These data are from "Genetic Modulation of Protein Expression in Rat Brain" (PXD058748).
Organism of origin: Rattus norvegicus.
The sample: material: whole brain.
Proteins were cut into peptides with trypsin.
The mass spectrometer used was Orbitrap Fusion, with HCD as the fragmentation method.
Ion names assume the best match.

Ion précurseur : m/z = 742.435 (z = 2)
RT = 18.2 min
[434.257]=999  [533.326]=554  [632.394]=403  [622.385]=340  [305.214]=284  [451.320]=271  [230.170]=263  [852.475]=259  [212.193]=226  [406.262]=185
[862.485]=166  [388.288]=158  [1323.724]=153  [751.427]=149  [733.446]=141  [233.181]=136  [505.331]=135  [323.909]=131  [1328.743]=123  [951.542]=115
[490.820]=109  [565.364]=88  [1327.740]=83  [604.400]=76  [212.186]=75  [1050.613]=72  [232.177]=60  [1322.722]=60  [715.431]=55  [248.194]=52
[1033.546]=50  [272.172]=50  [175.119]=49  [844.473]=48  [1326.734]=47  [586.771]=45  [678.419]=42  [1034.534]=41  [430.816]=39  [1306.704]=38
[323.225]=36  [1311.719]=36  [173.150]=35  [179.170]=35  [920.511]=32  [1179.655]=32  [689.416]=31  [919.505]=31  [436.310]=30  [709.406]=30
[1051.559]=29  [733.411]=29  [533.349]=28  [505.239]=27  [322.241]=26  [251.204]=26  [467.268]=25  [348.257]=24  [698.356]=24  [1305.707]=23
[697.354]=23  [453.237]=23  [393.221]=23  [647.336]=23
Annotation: {"whole tag": 305.21, "a1": 406.26, "b1": 434.26, "y1": 451.32, "y6-H2O++": 467.27, "a2": 505.33, "b2": 533.33, "y2": 565.36, "a3": 604.40, "y3": 622.39, "b3": 632.39, "b4-H2O": 715.43, "y4-H2O": 733.41, "b4": 733.45, "y4": 751.43, "b5-H2O": 844.47, "y5": 852.48, "b5": 862.49, "b6": 919.51, "b6 13C": 920.51, "y6": 951.54, "b7": 1033.55, "y7": 1050.61}
Potential peptides:
  [TMTpro]-EVVTEGNK[TMTpro]	confident
Modifications: a TMTpro tag on the N-terminus and a TMTpro tag on K8; Molecular formula: C52[13C]14H112N12[15N]4O21; Theoretical neutral mass: 1482.8539 Da; Explained intensity: 64%; Bonds covered: 7 of 7; Measured neutral mass: 1482.855 Da